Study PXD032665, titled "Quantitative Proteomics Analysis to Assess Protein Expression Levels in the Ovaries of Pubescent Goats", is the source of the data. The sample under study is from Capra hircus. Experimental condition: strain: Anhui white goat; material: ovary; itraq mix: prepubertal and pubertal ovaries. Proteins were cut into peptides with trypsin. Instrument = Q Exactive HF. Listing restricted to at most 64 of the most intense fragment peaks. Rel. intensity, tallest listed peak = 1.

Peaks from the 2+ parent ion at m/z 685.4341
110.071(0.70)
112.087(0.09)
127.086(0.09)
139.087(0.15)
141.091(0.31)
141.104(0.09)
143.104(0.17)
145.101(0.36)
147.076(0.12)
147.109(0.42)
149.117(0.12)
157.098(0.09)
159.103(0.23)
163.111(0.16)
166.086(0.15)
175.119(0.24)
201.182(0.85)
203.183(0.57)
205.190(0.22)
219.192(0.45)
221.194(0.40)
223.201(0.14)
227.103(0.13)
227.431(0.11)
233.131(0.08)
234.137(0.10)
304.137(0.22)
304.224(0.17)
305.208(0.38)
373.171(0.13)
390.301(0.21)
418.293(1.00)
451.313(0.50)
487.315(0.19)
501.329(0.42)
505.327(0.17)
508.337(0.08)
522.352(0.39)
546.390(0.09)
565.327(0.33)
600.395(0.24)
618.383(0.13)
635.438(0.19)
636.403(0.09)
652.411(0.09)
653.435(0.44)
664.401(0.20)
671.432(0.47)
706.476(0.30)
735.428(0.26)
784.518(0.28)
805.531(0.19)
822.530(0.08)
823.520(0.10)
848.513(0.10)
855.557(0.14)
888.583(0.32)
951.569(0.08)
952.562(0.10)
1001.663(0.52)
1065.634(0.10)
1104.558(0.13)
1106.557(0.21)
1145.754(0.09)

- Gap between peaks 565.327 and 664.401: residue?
  The distance between the peaks is 99.074, which fits the residue mass of valine (V), 99.068.

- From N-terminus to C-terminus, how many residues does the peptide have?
  It contains 7 residues.

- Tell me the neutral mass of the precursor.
  Neutral mass: 1368.854 Da; formula: (m/z − 1.00728) × 2.

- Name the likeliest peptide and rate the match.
  [+304.2054]-LM[+15.9949]VALAK[+304.2054], firm, 99%

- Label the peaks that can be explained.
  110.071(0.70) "?"
112.087(0.09) "?"
127.086(0.09) "?"
139.087(0.15) "?"
141.091(0.31) "?"
141.104(0.09) "?"
143.104(0.17) "?"
145.101(0.36) "?"
147.076(0.12) "?"
147.109(0.42) "?"
149.117(0.12) "?"
157.098(0.09) "?"
159.103(0.23) "?"
163.111(0.16) "?"
166.086(0.15) "?"
175.119(0.24) "?"
201.182(0.85) "?"
203.183(0.57) "?"
205.190(0.22) "?"
219.192(0.45) "?"
221.194(0.40) "?"
223.201(0.14) "?"
227.103(0.13) "?"
227.431(0.11) "?"
233.131(0.08) "?"
234.137(0.10) "?"
304.137(0.22) "?"
304.224(0.17) "?"
305.208(0.38) "cleaved tag"
373.171(0.13) "?"
390.301(0.21) "a1"
418.293(1.00) "b1"
451.313(0.50) "y1"
487.315(0.19) "?"
501.329(0.42) "b2-CH4SO"
505.327(0.17) "y2-NH3"
508.337(0.08) "?"
522.352(0.39) "y2"
546.390(0.09) "?"
565.327(0.33) "b2"
600.395(0.24) "b3-CH4SO"
618.383(0.13) "?"
635.438(0.19) "y3"
636.403(0.09) "a3"
652.411(0.09) "?"
653.435(0.44) "precursor-CH4SO^2"
664.401(0.20) "b3"
671.432(0.47) "b4-CH4SO"
706.476(0.30) "y4"
735.428(0.26) "b4"
784.518(0.28) "b5-CH4SO"
805.531(0.19) "y5"
822.530(0.08) "?"
823.520(0.10) "?"
848.513(0.10) "b5"
855.557(0.14) "b6-CH4SO"
888.583(0.32) "?"
951.569(0.08) "?"
952.562(0.10) "y6"
1001.663(0.52) "?"
1065.634(0.10) "?"
1104.558(0.13) "?"
1106.557(0.21) "?"
1145.754(0.09) "?"

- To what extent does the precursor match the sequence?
  The error is -6.4 ppm relative to the theoretical m/z of 685.4385.

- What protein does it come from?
  Annexin (A0A8C2QWW7), residues 170 to 176 (other genes whose proteins hold it: 1).

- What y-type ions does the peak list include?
  y1, y2, y3, y4, y5 and y6.